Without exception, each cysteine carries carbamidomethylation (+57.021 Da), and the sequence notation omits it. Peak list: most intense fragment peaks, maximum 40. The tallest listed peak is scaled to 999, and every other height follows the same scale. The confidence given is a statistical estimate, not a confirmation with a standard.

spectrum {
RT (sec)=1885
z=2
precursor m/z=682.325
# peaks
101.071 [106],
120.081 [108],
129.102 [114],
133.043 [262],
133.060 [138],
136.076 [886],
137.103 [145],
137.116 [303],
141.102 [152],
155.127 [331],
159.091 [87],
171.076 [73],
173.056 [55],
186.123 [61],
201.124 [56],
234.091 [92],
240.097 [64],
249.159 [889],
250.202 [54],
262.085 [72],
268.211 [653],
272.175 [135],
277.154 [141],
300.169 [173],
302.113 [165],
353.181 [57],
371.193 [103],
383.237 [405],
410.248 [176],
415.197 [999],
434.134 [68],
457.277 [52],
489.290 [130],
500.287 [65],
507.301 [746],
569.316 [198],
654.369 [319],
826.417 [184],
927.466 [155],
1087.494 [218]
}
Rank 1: YICTGDFPPGTK[+8.0142] - 99%
Calculated mass: 1362.6369 Da
Matched intensity: 56%
Bonds covered: 7 of 11
Protein match: DNA repair protein RAD50 (RAD50, Q92878)
Residues: 51-62
Organism: Homo sapiens
Observed mass: 1362.635 Da
Annotated peaks:
- 120.081: immonium F
- 133.043: immonium C(cam)
- 136.076: immonium Y
- 137.116: y1-H2O
- 155.127: y1
- 173.056: int. GD
- 234.091: int. CT-CO
- 249.159: a2
- 262.085: int. CT
- 277.154: b2
- 353.181: int. PPGT
- 410.248: y4
- 434.134: int. CTGD
- 489.290: y5-H2O
- 507.301: y5
- 654.369: y6
- 826.417: y8
- 927.466: y9
- 1087.494: y10

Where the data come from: Species sampled: Homo sapiens. Protein cleavage by trypsin. Acquisition details: instrument Q Exactive, fragmentation HCD.